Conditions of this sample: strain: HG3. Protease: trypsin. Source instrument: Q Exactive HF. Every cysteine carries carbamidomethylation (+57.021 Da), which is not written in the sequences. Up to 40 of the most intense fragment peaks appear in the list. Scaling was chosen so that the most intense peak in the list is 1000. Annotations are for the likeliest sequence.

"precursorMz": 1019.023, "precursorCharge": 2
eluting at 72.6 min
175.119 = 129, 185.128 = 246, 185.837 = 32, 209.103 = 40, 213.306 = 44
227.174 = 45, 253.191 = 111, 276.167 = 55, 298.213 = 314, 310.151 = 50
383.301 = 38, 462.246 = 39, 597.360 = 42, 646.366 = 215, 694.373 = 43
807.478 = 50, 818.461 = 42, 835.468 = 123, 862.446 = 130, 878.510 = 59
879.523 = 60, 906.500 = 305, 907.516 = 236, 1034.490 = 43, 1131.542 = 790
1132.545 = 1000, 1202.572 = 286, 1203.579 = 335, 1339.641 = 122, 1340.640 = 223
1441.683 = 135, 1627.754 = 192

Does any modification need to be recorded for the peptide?
Nope.

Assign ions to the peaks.
175.119 is y1 +R; 276.167 is y2 +T; 462.246 is y3 +W; 646.366 is y5 +LA; 862.446 is y7 +TD; 1034.490 is y9 +GD; 1131.542 is y10 +P; 1202.572 is y11 +A; 1339.641 is y12 +H; 185.128 is b2 +LA; 298.213 is b3 +L; 597.360 is b6 +LGE; 835.468 is b8 +TH; 906.500 is b9 +A; 807.478 is a8; 878.510 is a9; 209.103 is HA internal; 227.174 is LL internal; 310.151 is THA internal; 1132.545 is y10 isotope; 1203.579 is y11 isotope

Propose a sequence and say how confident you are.
LALLGETHAPGDTDLAWTR
Est. probability: 99%

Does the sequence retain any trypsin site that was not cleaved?
No, none.

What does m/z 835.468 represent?
The peak at m/z 835.468 belongs to b8, i.e. the first 8 residues (LALLGETH), charge 1+.